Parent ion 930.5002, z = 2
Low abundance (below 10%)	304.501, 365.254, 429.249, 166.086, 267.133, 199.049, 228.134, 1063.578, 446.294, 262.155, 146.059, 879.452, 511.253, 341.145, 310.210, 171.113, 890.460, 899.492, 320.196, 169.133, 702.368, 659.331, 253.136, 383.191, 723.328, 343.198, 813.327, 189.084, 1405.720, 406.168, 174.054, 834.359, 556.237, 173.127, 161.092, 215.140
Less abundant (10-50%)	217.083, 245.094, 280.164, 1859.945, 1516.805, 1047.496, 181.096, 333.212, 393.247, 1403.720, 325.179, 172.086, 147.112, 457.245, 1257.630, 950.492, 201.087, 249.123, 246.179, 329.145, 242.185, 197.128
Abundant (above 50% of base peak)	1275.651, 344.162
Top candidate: M(ox)PVIKPDIANW(kyn)ELSVK (confidence 0.85)
PTMs: oxidation on M1 and oxidation to kynurenine on W11
Precursor mass error: -0.2 ppm
Intensity explained: 49%
Cleavages seen: 11 of 15
From protein: Propionyl-CoA carboxylase alpha chain, mitochondrial (PCCA, P05165)
Position in protein: 549-564
Species: Homo sapiens
Peak labels:
mz,ion
147.112,y1
181.096,b2-CH4SO
245.094,b2
246.179,y2
280.164,b3-CH4SO
310.210,int. PVI
333.212,y3
344.162,b3
393.247,b4-CH4SO
429.249,a4
446.294,y4
457.245,b4
702.368,y12^2+
879.452,y7
950.492,y8
1063.578,y9
1257.630,y11-H2O
1275.651,y11

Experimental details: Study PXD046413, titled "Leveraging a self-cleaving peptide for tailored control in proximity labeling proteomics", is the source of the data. Organism: Homo sapiens. Sample conditions: material: cells; extract: streptavidin pull-down of biotinylated proteins. Proteins were subjected to digestion with trypsin. These spectra were measured on Q Exactive HF. Multiply charged fragments may be listed at their singly charged m/z, since the data were charge-deconvoluted.